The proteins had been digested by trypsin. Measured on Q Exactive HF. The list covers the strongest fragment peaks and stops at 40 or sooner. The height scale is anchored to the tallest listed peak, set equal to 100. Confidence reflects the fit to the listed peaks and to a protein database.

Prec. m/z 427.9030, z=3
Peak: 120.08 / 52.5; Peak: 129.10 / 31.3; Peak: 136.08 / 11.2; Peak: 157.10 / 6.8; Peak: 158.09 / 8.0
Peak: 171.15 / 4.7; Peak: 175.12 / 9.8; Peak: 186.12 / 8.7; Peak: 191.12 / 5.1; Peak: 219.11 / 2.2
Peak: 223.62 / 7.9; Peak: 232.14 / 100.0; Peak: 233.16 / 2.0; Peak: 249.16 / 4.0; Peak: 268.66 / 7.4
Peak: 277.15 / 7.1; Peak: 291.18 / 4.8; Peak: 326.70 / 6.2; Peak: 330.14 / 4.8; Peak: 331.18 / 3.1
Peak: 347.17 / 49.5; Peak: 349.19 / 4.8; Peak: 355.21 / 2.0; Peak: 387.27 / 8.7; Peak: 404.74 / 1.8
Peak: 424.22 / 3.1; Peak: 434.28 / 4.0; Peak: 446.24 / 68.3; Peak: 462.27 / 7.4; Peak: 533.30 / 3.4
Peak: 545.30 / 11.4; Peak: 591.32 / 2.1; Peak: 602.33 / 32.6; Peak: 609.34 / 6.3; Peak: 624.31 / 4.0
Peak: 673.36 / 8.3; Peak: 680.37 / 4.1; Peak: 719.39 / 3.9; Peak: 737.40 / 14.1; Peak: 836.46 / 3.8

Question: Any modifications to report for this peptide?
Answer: No reportable modification.

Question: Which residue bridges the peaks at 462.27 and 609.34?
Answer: The residue mass of phenylalanine (F) is 147.07, which matches the gap of 147.07.

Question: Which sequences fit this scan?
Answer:
* GKYLFAGVVDGR (confident)

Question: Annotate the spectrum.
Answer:
m/z 175.12: y1
m/z 232.14: y2
m/z 347.17: y3
m/z 446.24: y4
m/z 223.62: y4 2+
m/z 545.30: y5
m/z 602.33: y6
m/z 673.36: y7
m/z 186.12: b2
m/z 349.19: b3
m/z 462.27: b4
m/z 609.34: b5
m/z 680.37: b6
m/z 737.40: b7
m/z 836.46: b8
m/z 158.09: y1-NH3
m/z 330.14: y3-NH3
m/z 331.18: b3-H2O
m/z 591.32: b5-H2O
m/z 719.39: b7-H2O
m/z 434.28: a4
m/z 129.10: int. GV-CO
m/z 157.10: int. GV
m/z 191.12: int. FA-CO
m/z 219.11: int. FA
m/z 249.16: int. YL-CO
m/z 277.15: int. YL
m/z 424.22: int. YLF
m/z 120.08: imm(F)
m/z 136.08: imm(Y)